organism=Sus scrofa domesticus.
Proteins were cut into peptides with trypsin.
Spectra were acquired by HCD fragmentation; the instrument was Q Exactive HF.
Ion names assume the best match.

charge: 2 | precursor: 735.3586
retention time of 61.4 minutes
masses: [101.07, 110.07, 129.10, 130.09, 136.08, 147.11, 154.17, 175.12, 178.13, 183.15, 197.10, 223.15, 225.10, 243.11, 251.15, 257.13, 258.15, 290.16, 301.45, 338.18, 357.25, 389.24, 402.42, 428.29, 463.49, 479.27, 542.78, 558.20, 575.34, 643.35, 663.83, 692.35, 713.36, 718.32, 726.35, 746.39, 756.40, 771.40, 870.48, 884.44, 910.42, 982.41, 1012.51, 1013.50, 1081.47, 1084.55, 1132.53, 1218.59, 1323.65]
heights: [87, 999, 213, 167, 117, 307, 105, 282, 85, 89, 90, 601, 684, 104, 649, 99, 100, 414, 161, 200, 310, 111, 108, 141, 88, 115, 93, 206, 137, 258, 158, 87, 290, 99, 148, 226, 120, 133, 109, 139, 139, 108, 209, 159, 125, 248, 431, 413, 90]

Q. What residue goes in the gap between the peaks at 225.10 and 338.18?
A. The observed gap, 113.08, agrees with the residue mass of leucine or isoleucine (L/I), 113.08.

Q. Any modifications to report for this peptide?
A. No, nothing to report.

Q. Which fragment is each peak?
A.
y1 147.11
y3 389.24
y5 575.34
y10 1132.53
b2 225.10
b3 338.18
b9 982.41
b10 1081.47
y1-H2O 129.10
y1-NH3 130.09
y2-H2O 258.15
a2 197.10
parent-H2O 2+ 726.35
internal PTDED 558.20
immonium H 110.07

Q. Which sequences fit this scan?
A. HSLPTDEDSVLEK, firm, 99%

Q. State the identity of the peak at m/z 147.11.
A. The peak at m/z 147.11 comes from y1, that is, the last residue (K), charge 1+.